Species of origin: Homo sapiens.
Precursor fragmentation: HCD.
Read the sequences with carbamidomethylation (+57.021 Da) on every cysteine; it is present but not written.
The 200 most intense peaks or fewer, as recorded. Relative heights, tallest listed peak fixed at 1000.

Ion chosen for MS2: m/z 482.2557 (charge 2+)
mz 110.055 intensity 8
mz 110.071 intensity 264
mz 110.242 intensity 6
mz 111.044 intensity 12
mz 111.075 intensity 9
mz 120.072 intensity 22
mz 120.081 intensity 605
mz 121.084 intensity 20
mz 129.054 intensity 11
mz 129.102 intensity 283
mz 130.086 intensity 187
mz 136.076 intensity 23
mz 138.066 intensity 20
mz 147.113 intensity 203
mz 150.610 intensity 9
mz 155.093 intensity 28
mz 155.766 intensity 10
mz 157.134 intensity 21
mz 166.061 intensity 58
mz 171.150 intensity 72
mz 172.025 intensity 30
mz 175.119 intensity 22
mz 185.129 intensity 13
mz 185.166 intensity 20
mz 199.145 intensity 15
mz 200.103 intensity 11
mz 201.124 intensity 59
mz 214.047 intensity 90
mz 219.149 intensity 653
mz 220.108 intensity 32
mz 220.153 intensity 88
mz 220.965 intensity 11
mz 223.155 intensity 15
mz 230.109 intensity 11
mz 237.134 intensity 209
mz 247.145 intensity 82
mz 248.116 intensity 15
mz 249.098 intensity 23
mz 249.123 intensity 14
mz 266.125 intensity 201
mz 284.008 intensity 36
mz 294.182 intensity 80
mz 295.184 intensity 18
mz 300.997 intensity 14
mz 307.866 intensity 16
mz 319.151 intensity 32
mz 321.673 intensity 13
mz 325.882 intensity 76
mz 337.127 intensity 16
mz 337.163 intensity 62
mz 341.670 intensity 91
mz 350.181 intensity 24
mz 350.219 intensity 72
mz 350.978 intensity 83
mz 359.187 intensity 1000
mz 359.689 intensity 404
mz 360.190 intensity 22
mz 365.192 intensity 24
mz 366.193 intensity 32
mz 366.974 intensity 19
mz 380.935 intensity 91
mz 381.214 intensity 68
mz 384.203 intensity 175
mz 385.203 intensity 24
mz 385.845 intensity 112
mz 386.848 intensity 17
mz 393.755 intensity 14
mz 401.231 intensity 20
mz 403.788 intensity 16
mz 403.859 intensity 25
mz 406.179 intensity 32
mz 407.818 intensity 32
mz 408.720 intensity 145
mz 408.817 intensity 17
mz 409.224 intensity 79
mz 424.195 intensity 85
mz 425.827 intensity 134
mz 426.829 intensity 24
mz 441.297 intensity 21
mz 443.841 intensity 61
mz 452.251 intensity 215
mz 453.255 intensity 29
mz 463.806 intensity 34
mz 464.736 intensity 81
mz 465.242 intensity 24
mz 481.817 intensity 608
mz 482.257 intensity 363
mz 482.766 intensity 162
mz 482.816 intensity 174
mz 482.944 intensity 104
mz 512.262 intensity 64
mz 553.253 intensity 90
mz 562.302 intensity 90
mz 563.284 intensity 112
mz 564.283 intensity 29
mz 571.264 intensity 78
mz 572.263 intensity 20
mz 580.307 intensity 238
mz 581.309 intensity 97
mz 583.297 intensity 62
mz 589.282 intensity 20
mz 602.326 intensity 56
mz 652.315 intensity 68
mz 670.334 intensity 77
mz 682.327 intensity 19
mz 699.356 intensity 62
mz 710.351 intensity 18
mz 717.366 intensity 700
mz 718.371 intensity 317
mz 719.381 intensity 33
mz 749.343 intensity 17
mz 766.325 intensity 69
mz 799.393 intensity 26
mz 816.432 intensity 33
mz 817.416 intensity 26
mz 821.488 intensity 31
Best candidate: FVHQAYAK [99%]
PTMs: none
Molecular formula: C46H66N12O11
Error: -0.6 ppm
Explained intensity: 66%
Measured neutral mass: 962.497 Da
Assignments:
ion	m/z
immonium H	110.07
immonium H isotope	111.08
immonium F	120.08
immonium F isotope	121.08
y1-H2O+	129.10
y1-NH3+	130.09
immonium Y	136.08
y1+	147.11
internal QA	200.10
y2-NH3+	201.12
a2+	219.15
a2+ isotope	220.15
internal VH	237.13
b2+	247.15
internal HQ	266.13
internal HQA	337.16
y6++	359.19
y6++ isotope	359.69
y6++ 2nd isotope	360.19
internal VHQ	365.19
b3-H2O+	366.19
y3+	381.21
b3+	384.20
b3+ isotope	385.20
y7++	408.72
y7++ isotope	409.22
y4+	452.25
y4+ isotope	453.26
p++	482.26
b4+	512.26
y5-NH3+	563.28
y5-NH3+ isotope	564.28
y5+	580.31
y5+ isotope	581.31
b5+	583.30
y6+	717.37
y6+ isotope	718.37
y6+ 2nd isotope	719.38
b7-H2O+	799.39
y7+	816.43